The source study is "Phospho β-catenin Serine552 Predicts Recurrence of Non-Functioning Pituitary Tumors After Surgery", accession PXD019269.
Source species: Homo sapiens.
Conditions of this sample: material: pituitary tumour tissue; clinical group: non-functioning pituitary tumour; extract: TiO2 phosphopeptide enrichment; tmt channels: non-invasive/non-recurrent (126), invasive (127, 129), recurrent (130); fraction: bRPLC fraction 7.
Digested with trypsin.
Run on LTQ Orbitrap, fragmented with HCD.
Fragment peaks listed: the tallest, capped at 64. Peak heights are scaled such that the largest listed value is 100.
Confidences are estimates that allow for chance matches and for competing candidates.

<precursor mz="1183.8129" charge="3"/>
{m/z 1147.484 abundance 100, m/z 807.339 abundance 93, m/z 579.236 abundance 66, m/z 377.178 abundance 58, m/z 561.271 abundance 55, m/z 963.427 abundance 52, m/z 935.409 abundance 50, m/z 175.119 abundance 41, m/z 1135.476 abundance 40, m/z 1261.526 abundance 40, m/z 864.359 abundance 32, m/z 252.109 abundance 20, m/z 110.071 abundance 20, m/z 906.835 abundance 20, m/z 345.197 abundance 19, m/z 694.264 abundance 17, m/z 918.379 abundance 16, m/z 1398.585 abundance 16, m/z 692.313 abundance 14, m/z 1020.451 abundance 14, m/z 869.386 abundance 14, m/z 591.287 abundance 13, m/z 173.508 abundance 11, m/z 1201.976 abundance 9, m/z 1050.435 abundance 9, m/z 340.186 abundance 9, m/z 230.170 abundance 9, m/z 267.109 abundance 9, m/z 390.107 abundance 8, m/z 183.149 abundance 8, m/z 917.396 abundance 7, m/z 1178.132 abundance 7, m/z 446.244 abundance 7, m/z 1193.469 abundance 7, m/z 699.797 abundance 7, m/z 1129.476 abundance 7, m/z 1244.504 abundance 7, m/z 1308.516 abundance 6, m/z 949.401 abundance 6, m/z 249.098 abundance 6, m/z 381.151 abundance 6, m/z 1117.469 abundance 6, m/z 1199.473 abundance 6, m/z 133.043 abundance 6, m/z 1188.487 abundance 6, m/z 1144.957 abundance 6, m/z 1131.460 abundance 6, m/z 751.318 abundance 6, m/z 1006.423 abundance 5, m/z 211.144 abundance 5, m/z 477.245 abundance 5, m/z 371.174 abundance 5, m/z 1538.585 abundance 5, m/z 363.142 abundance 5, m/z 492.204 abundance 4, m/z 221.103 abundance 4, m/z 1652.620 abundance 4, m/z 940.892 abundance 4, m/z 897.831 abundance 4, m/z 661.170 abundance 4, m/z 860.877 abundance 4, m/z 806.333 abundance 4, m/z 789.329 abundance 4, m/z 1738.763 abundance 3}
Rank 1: (+229.16)-DTDMDGVGDQC(+57.02)DNC(+57.02)PLEHNPDQLDSDSDR
ID confidence: 99%
Runners-up: nothing close
PTMs: a TMT 6/10/11-plex tag on the N-terminus, carbamidomethylation on C11 and carbamidomethylation on C14; Precursor mass error: -0.9 ppm; Backbone bonds with an ion: 22 of 28; Species: Homo sapiens; Stretches of unproven order: Q10-D12, P15-E17, Q22-L23, S27-D28
Fragment assignments: 1147.484: y10; 807.339: b5; 579.236: y5; 377.178: y3; 561.271: b3; 963.427: b7; 935.409: y8; 175.119: y1; 1135.476: b9; 1261.526: y11; 864.359: b6; 252.109: int(HN); 110.071: imm H; 345.197: b1; 694.264: y6; 918.379: y8-NH3; 1398.585: y12; 692.313: b4; 1020.451: b8; 869.386: y15 2+; 591.287: int(PLEHN); 1201.976: b19 2+; 1050.435: y9; 340.186: int(PLE); 230.170: cleaved tag; 267.109: int(EH); 390.107: int(C(+57.02)DN); 183.149: int(PL-CO); 917.396: y8-H2O; 1178.132: p-NH3 3+; 446.244: b2; 1193.469: b19-NH3 2+; 699.797: y12 2+; 1129.476: y10-H2O; 1244.504: y11-NH3; 949.401: y16 2+; 249.098: int(EH-H2O); 381.151: int(EHN); 1117.469: b9-H2O; 1199.473: y20-NH3 2+; 133.043: imm C(cam); 1144.957: b18 2+; 1006.423: y17 2+; 211.144: int(PL); 477.245: int(PLEH); 371.174: int(C(+57.02)PL); 1538.585: b12; 363.142: int(EHN-H2O); 492.204: y4; 1652.620: b13; 940.892: y16-NH3 2+; 860.877: y15-NH3 2+; 789.329: b5-H2O